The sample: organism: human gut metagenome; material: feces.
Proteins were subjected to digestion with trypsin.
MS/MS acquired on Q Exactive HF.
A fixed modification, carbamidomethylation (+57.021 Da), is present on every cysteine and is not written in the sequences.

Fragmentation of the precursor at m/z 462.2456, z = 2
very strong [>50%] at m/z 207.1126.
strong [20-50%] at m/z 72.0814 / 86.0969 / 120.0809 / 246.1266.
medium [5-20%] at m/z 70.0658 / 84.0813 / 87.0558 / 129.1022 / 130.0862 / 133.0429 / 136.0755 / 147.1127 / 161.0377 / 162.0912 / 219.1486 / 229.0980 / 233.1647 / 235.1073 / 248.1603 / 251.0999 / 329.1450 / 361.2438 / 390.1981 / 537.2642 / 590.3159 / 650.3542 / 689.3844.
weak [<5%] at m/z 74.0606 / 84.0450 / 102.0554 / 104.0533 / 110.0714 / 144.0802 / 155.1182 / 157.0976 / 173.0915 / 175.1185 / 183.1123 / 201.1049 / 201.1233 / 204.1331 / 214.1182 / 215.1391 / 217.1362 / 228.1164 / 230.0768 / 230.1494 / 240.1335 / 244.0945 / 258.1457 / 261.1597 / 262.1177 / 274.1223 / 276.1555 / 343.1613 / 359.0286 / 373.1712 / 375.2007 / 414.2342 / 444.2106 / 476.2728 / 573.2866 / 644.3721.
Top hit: SFVNDLTK
P(correct): 99%
Other contenders: none
Mods: none | Error: +0.7 ppm
Fragment assignments:
72.0814 Imm-V
74.0606 Imm-T
84.0813 Imm-K-NH3
86.0969 Imm-L/I
87.0558 Imm-N
120.0809 Imm-F
129.1022 y1-H2O
130.0862 y1-NH3
147.1127 y1
207.1126 a2
214.1182 internal VN
215.1391 internal LT
230.0768 internal ND
230.1494 y2-H2O
235.1073 b2
248.1603 y2
329.1450 internal VND
343.1613 internal NDL
361.2438 y3
444.2106 internal NDLT
476.2728 y4
573.2866 y5-NH3
590.3159 y5
689.3844 y6